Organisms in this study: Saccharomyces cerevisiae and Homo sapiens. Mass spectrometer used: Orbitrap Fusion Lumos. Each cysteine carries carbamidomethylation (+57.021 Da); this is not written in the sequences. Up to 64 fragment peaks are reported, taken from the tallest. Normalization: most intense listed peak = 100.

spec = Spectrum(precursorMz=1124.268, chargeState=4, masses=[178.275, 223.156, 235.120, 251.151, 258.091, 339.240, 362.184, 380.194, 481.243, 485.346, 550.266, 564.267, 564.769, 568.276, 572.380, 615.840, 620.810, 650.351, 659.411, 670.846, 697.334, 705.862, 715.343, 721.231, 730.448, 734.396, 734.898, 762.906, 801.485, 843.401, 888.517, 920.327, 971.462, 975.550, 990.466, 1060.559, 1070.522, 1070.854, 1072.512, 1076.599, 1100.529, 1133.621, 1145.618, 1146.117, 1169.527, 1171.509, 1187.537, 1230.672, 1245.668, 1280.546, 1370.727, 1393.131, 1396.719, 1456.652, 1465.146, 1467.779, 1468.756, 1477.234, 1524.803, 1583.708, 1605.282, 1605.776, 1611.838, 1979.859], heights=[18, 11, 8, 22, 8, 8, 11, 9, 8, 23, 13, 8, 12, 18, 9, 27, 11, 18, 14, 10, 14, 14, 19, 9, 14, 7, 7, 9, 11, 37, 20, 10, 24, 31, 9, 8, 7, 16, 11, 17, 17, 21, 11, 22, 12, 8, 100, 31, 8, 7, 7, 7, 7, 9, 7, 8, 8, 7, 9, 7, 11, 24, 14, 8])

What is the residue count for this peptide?
Residues: 42.

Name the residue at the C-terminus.
Lysine, i.e. K.

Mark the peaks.
1187.54: b(10)
843.40: b(7)
975.55: y(10)
1230.67: y(13)
615.84: y(13)^2
1605.78: y(32)-98^2+i
971.46: b(8)
485.35: y(4)
1146.12: y(24)-98^2+i
251.15: b(2)
1133.62: y(12)
888.52: y(9)
715.34: b(6)
568.28: b(5)
650.35: y(14)-98^2
1076.60: y(11)
1611.84: y(18)-98
697.33: b(6)-18
659.41: y(6)
730.45: y(7)
550.27: b(5)-18
1169.53: b(10)-18
223.16: a(2)
1072.51: b(9)
362.18: b(3)-18
1145.62: y(24)-98^2
801.49: y(8)
1605.28: y(32)-98^2
572.38: y(5)
380.19: b(3)
721.23: int(PCCTSD)
1524.80: y(17)-98
762.91: y(17)-98^2
1456.65: b(26)-17^2
481.24: b(4)
258.09: int(PC)
1467.78: y(16)-98
339.24: int(PLK)
235.12: int(PH)
1393.13: b(24)^2
734.90: y(16)-98^2+i
734.40: y(16)-98^2
1465.15: b(26)^2
1583.71: b(29)-98^2
1370.73: y(15)-98
1396.72: y(29)-98^2

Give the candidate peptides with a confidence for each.
HLETSFQQTDPCCTSDAQPHAFLLSGPAS(ph)PGTSSAASSPLKK
Certainty: almost certain, 99%

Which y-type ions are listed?
y4, y5, y6, y7, y8, y9, y10, y11, y12 and y13.

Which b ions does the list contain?
b2, b3, b4, b5, b6, b7, b8, b9, b10, b24 and b26.